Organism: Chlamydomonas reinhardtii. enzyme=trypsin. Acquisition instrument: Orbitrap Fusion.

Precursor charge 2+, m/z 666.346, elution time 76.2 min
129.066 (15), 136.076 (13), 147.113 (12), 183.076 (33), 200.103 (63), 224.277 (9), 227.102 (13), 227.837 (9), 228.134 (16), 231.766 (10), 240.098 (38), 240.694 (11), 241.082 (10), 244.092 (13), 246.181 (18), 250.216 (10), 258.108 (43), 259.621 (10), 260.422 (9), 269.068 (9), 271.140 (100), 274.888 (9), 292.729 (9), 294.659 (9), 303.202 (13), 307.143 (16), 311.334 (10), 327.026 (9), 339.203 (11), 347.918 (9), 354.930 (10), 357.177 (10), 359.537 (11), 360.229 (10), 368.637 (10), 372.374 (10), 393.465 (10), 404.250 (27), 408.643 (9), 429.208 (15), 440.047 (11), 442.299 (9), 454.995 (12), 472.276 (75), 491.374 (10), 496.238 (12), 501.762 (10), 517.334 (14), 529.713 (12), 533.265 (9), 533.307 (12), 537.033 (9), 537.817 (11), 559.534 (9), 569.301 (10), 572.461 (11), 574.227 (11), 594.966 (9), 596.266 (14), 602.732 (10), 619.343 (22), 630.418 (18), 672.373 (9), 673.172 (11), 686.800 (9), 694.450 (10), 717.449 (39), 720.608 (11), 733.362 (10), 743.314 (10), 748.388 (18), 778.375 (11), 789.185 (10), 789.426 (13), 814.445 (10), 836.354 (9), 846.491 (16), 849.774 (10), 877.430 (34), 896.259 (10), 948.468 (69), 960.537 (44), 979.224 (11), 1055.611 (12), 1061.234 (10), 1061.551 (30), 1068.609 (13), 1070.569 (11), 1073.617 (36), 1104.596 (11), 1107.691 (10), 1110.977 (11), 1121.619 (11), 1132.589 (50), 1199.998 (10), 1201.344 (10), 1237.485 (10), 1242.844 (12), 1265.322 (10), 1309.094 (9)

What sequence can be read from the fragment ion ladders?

For the precursor at m/z 666.346 in charge state 2+, the neutral mass is 1330.677 Da.

Beginning at water plus a proton (19.018), read the y ions from the C-terminus:
y1 147.113: +128.095 = K
y2 246.181: +99.068 = V
y4 472.276: +226.095 = a gap that fits E + P (order open)
y5 619.343: +147.067 = F
y6 748.388: +129.045 = E
y7 877.430: +129.042 = E
y8 948.468: +71.038 = A
y9 1061.551: +113.083 = L/I
y10 1132.589: +71.038 = A
MH+ minus the last y ion: 199.10 = a gap that fits A + Q (order open)

b series, N-terminal residue first, counted from a proton (1.007):
b2 200.103: +199.096 = a gap that fits A + Q (order open)
b3 271.140: +71.037 = A

These steps get as far as [199.096 Da]ALAEEF[226.095 Da]VK, leaving the gaps open. Mass does not tell L from I, so L stands for either.

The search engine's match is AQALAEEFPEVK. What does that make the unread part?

AQ weighs 199.096, for the gap of 199.096.
PE weighs 226.095, for the gap of 226.095.
The peptide's calculated mass is 1330.677 Da.

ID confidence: very strong
Identified fragments: [(147.113, "y1"), (246.181, "y2"), (472.276, "y4"), (619.343, "y5"), (748.388, "y6"), (877.430, "y7"), (948.468, "y8"), (1061.551, "y9"), (1132.589, "y10"), (200.103, "b2"), (271.140, "b3"), (183.076, "b2-NH3")]